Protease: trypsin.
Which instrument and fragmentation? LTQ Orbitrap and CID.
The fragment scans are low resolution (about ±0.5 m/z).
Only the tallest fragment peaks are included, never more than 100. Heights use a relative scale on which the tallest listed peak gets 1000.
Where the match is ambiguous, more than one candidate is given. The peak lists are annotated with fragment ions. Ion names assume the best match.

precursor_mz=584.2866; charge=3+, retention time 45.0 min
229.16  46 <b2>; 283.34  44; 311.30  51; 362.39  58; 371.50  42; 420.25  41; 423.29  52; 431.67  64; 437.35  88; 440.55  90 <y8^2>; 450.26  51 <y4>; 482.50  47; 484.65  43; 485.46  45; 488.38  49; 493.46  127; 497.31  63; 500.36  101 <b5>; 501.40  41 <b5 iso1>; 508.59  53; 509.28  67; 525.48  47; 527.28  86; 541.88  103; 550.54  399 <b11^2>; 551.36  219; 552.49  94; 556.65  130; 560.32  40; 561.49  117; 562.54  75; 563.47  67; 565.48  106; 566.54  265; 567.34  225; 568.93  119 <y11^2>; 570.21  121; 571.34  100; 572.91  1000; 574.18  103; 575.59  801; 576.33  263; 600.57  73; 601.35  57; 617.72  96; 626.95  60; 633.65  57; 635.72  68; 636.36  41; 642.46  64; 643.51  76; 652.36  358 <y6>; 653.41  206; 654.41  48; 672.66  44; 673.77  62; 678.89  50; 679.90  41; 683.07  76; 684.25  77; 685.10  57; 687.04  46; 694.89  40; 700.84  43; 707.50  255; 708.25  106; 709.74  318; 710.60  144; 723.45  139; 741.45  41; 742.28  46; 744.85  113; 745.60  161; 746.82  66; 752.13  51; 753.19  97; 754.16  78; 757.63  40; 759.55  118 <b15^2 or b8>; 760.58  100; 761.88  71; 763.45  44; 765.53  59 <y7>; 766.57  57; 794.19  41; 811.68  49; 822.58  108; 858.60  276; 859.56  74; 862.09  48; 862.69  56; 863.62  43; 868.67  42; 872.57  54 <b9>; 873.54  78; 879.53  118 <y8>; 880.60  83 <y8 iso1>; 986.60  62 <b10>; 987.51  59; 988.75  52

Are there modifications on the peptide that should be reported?
No reportable modification.

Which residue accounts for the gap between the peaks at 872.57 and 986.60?
The distance between the peaks is 114.03, which fits the residue mass of asparagine (N), 114.04.

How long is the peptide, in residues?
Residues: 17.

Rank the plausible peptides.
NNSAIDSGINLTTDTSK (confident)

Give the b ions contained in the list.
b2, b5, b9, b10 and b11.

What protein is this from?
Plasma membrane calcium-transporting ATPase 2 (Atp2b2, Q9R0K7), residues 1164 to 1180.

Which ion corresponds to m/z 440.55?
m/z: 440.55 | Ion: y8^2 | Description: the last 8 residues (NLTTDTSK), charge 2+